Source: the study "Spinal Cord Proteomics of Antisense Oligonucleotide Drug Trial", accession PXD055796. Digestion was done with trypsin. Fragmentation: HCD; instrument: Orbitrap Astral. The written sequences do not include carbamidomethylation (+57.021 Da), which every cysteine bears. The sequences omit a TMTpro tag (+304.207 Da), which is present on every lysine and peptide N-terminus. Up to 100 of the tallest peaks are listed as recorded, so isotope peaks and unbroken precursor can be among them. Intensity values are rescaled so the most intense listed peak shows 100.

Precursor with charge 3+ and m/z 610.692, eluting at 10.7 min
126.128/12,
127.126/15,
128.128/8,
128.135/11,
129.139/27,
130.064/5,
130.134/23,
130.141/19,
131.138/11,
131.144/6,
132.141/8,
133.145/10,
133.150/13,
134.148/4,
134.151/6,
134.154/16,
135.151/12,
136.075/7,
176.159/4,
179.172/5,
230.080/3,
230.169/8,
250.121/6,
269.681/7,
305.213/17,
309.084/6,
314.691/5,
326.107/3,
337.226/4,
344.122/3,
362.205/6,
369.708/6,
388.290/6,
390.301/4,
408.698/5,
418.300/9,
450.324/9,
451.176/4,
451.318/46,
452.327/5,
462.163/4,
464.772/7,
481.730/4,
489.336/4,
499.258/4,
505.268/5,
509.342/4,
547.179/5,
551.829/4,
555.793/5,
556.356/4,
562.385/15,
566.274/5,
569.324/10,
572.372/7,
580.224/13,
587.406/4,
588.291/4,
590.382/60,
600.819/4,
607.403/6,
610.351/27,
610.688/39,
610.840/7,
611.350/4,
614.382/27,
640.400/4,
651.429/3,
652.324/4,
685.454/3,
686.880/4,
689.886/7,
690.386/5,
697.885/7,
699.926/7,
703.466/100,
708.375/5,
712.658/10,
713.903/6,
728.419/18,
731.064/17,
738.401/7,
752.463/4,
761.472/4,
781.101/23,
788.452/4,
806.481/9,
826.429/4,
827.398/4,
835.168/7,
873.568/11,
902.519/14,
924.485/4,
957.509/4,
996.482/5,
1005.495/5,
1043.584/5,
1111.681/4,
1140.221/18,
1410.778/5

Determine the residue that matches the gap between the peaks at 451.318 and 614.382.
The step is 163.064; tyrosine (Y) has residue mass 163.063 and matches it.

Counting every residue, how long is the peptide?
11 residues long.

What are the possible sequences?
LTALLGNDNYK
Est. probability: 95%

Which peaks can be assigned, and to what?
| m/z | ion |
|---|---|
| 126.13 | tag reporter |
| 127.13 | tag reporter |
| 128.13 | tag reporter |
| 128.14 | tag reporter |
| 129.14 | tag reporter |
| 130.13 | tag reporter |
| 130.14 | tag reporter |
| 131.14 | tag reporter |
| 131.14 | tag reporter |
| 132.14 | tag reporter |
| 133.15 | tag reporter |
| 133.15 | tag reporter |
| 134.15 | tag reporter |
| 134.15 | tag reporter |
| 134.15 | tag reporter |
| 135.15 | tag reporter |
| 136.08 | imm(Y) |
| 305.21 | intact tag |
| 344.12 | internal NDN |
| 390.30 | a(1) |
| 418.30 | b(1) |
| 451.32 | y(1) |
| 555.79 | y(7)-17^2 |
| 562.39 | a(3) |
| 572.37 | b(3)-18 |
| 590.38 | b(3) |
| 610.69 | parent^3 |
| 614.38 | y(2) |
| 685.45 | b(4)-18 |
| 697.89 | y(10)-18^2 |
| 703.47 | b(4) |
| 728.42 | y(3) |
| 826.43 | y(4)-17 |
| 873.57 | b(6) |